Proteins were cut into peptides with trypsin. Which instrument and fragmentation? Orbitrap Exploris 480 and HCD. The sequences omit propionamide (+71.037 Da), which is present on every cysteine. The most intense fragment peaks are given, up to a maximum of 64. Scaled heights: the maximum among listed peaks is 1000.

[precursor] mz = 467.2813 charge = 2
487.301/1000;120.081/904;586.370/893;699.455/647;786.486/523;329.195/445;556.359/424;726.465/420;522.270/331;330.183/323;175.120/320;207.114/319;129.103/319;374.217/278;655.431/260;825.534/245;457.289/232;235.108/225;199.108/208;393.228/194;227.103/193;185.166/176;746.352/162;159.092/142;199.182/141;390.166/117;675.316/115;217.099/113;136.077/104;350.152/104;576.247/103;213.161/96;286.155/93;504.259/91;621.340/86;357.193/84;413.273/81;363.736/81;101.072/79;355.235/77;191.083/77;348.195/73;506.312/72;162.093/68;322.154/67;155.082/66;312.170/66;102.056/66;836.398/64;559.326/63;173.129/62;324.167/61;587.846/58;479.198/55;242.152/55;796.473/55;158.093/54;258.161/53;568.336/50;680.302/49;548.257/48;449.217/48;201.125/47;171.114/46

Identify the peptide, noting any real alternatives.
FSLVLAQR
Match confidence: 99%
Could also be: none in contention

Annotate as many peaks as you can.
175.120  y1+ +R
374.217  y3+ +AQ
487.301  y4+ +L
586.370  y5+ +V
699.455  y6+ +L
786.486  y7+ +S
235.108  b2+ +FS
348.195  b3+ +L
158.093  y1-NH3+
286.155  y2-NH3+
357.193  y3-NH3+
217.099  b2-H2O+
330.183  b3-H2O+
207.114  a2+
173.129  internal SL-CO
185.166  internal LV-CO
201.125  internal SL
213.161  internal LV
101.072  imm. Q
120.081  imm. F

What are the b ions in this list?
b2 and b3.